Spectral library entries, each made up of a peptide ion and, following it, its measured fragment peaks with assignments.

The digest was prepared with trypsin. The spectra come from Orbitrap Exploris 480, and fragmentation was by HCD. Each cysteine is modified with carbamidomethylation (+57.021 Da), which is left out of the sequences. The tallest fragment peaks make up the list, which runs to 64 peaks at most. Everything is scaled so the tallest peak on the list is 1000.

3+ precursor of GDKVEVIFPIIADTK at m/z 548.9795
peak 110.071 41
peak 120.081 1000 <imm(F)>
peak 129.102 197 <y1-H2O+>
peak 130.086 55 <y1-NH3+>
peak 136.076 68
peak 147.113 113 <y1+>
peak 157.097 132
peak 173.129 75
peak 183.149 257 <internal PI-CO>
peak 185.092 83
peak 185.128 42 <internal IA>
peak 192.090 44
peak 199.181 34
peak 201.123 60 <internal VE-CO>
peak 211.144 180 <internal PI>
peak 217.136 32
peak 229.119 51 <internal VE>
peak 230.150 48 <y2-H2O+>
peak 245.130 32 <internal FP>
peak 248.161 303 <y2+>
peak 258.145 36
peak 283.139 38 <b3-H2O+>
peak 301.150 33 <b3+>
peak 322.188 53 <y6-NH3++>
peak 324.228 80 <internal PII>
peak 340.186 70
peak 357.215 34 <internal KVE>
peak 358.098 71
peak 363.188 77 <y3+>
peak 379.227 175 <y7++>
peak 382.209 45 <b4-H2O+>
peak 388.256 56
peak 400.219 71 <b4+>
peak 434.224 166 <y4+>
peak 453.268 35
peak 501.339 37
peak 505.320 50
peak 510.292 150 <internal PIIAD>
peak 513.304 37
peak 529.259 112 <b5+>
peak 547.309 324 <y5+>
peak 599.376 204
peak 610.316 42 <b6-H2O+>
peak 628.329 292 <b6+>
peak 632.382 47
peak 642.343 61
peak 657.360 32
peak 660.393 172 <y6+>
peak 676.328 32
peak 712.459 88
peak 713.401 48
peak 715.190 39
peak 723.404 39 <b7-H2O+>
peak 739.434 31 <y7-H2O+>
peak 741.414 269 <b7+>
peak 757.445 472 <y7+>
peak 775.396 35
peak 789.415 32
peak 790.452 54
peak 825.541 41
peak 888.482 75 <b8+>
peak 889.472 42
peak 904.512 62 <y8+>
peak 912.575 124
Estimated confidence: secure, 99%

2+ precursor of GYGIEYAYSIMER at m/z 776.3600
peak 110.071 202
peak 120.081 424
peak 129.102 314
peak 130.086 109
peak 136.076 1000 <imm(Y)>
peak 143.118 409
peak 147.113 160
peak 171.113 163
peak 175.119 425 <y1+>
peak 185.165 624
peak 193.097 352 <a2+>
peak 199.108 118
peak 201.123 112
peak 205.097 100
peak 213.160 196
peak 215.139 115
peak 221.092 208 <b2+>
peak 223.108 446
peak 227.103 354
peak 235.108 97
peak 243.134 94
peak 251.103 541
peak 278.114 477 <b3+>
peak 300.155 104 <internal GIE>
peak 317.219 121
peak 322.188 200
peak 326.171 200
peak 328.187 172
peak 350.170 123
peak 363.203 158
peak 416.287 101
peak 474.238 101
peak 487.324 96
peak 538.760 279
peak 539.261 293
peak 588.796 116
peak 629.398 145
peak 635.318 279 <y5+>
peak 737.332 301
peak 761.312 156
peak 798.381 423 <y6+>
peak 850.416 485
peak 869.418 555 <y7+>
peak 874.397 95
peak 914.530 235
peak 926.410 127
peak 945.434 133
peak 985.568 167
peak 986.568 168
peak 1032.482 840 <y8+>
peak 1060.463 101
peak 1076.512 291
peak 1077.514 297
peak 1143.512 101 <y9-H2O+>
peak 1148.624 126
peak 1161.524 998 <y9+>
peak 1175.582 118
peak 1176.584 156
peak 1179.569 102
peak 1204.572 97
peak 1275.581 125
peak 1320.538 100
peak 1331.632 184 <y11+>
peak 1338.547 139
Estimated confidence: secure, 99%

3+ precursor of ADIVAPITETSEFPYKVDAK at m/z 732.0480
peak 110.071 172
peak 120.081 382 <imm(F)>
peak 129.102 483 <y1-H2O+>
peak 130.086 137 <y1-NH3+>
peak 136.076 517 <imm(Y)>
peak 141.066 160
peak 141.102 177 <internal AP-CO>
peak 147.076 191
peak 147.113 301 <y1+>
peak 159.076 139 <a2+>
peak 169.097 276 <internal AP>
peak 171.113 623 <internal VA>
peak 171.149 163
peak 175.119 252
peak 183.149 825 <internal PI-CO>
peak 185.165 314 <internal IV-CO>
peak 187.071 278 <b2+>
peak 199.108 194
peak 201.123 174 <y2-NH3+>
peak 202.082 146
peak 211.144 395 <internal PI>
peak 213.160 242 <internal IV>
peak 215.139 130 <internal IT>
peak 218.150 516 <y2+>
peak 258.109 361
peak 272.161 147 <a3+>
peak 300.156 1000 <b3+>
peak 312.192 244 <internal PIT>
peak 326.171 136
peak 333.177 237 <y3+>
peak 343.198 137 <internal KVD>
peak 357.177 207
peak 371.192 153
peak 371.228 127 <a4+>
peak 389.219 181 <internal PYK>
peak 399.224 347 <b4+>
peak 432.245 176 <y4+>
peak 441.235 189 <internal PITE>
peak 530.305 181
peak 560.342 145 <y5+>
peak 643.387 183
peak 674.351 131 <internal PYKVDA>
peak 680.825 347
peak 681.326 443
peak 757.872 305 <y13++>
peak 758.370 313 <y13++ 13C>
peak 790.457 599
peak 820.456 762 <y7+>
peak 862.940 673 <y15++>
peak 898.458 308 <y16++>
peak 903.541 709
peak 905.426 147
peak 967.527 385 <y8+>
peak 1002.607 316
peak 1003.472 135
peak 1096.568 171 <y9+>
peak 1162.640 205
peak 1166.538 175
peak 1183.599 381 <y10+>
peak 1263.583 606
peak 1265.594 162
peak 1284.647 382 <y11+>
peak 1413.689 210 <y12+>
peak 1514.737 372 <y13+>
Estimated confidence: secure, 99%

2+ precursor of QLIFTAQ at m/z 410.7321
peak 110.071 64
peak 120.081 1000 <imm(F)>
peak 123.011 44
peak 129.066 45 <y1-H2O+>
peak 129.102 38
peak 130.050 784 <y1-NH3+>
peak 147.076 890 <y1+>
peak 147.113 45
peak 158.092 43
peak 173.092 39 <internal TA>
peak 175.119 149
peak 196.144 65
peak 197.128 113
peak 199.181 33 <internal LI-CO>
peak 200.103 77 <y2-H2O+>
peak 201.087 103 <y2-NH3+>
peak 201.123 43
peak 206.100 74
peak 214.155 147 <a2+>
peak 218.114 146 <y2+>
peak 219.149 59
peak 224.139 159 <b2-H2O+>
peak 225.124 36 <b2-NH3+>
peak 227.175 42 <internal LI>
peak 231.113 91 <internal FT-H2O>
peak 232.166 31
peak 233.165 89 <internal IF-CO>
peak 242.150 212 <b2+>
peak 249.124 46 <internal FT>
peak 251.122 413
peak 253.094 158
peak 261.160 49 <internal IF>
peak 267.109 45
peak 268.166 36
peak 271.178 39
peak 279.117 73
peak 279.171 114
peak 283.141 35
peak 284.169 38
peak 288.203 506
peak 302.152 40
peak 310.114 43
peak 310.213 37
peak 313.188 34
peak 337.223 101 <b3-H2O+>
peak 338.206 66 <b3-NH3+>
peak 344.197 93 <internal IFT-H2O>
peak 355.234 152 <b3+>
peak 359.172 33
peak 362.208 42 <internal IFT>
peak 367.136 238
peak 368.273 127
peak 380.194 41
peak 396.225 39
peak 403.230 182
peak 438.209 141
peak 466.204 325
peak 484.290 43 <b4-H2O+>
peak 502.298 155 <b4+>
peak 551.294 36
peak 567.328 145
peak 579.289 91
peak 585.336 43 <b5-H2O+>
peak 649.367 162
Estimated confidence: secure, 98%

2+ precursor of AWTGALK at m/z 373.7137
peak 110.071 145
peak 113.071 31
peak 120.081 241
peak 129.102 368 <y1-H2O+>
peak 130.065 433
peak 130.086 166 <y1-NH3+>
peak 132.081 393
peak 136.076 109
peak 143.118 26
peak 147.113 388 <y1+>
peak 156.077 180
peak 157.133 46
peak 158.084 28
peak 159.077 126
peak 159.092 213 <imm(W)>
peak 170.060 92
peak 175.119 121
peak 177.102 153
peak 185.093 43
peak 185.107 32
peak 186.087 43
peak 187.087 666
peak 197.129 33
peak 199.180 40
peak 201.123 39
peak 205.097 31
peak 213.103 52
peak 215.140 32
peak 230.114 575 <internal TGA>
peak 230.129 524 <a2+>
peak 242.186 62 <y2-H2O+>
peak 258.124 239 <b2+>
peak 260.197 281 <y2+>
peak 270.661 39
peak 303.145 26
peak 315.203 78
peak 319.111 30
peak 320.676 30
peak 329.681 80 <y6-NH3++>
peak 331.234 84 <y3+>
peak 340.162 28
peak 343.197 79 <internal TGAL>
peak 344.139 39
peak 388.256 261 <y4+>
peak 416.193 29 <b4+>
peak 416.299 27
peak 445.187 76
peak 453.245 27
peak 471.294 46 <y5-H2O+>
peak 488.283 44
peak 489.303 1000 <y5+>
peak 494.289 55
peak 499.286 39
peak 523.287 29
peak 528.314 25
peak 544.254 45
peak 546.229 52
peak 559.318 77
peak 579.361 73
peak 599.351 93
peak 632.168 44
peak 657.370 30 <y6-H2O+>
peak 675.382 130 <y6+>
peak 692.447 49
Estimated confidence: secure, 99%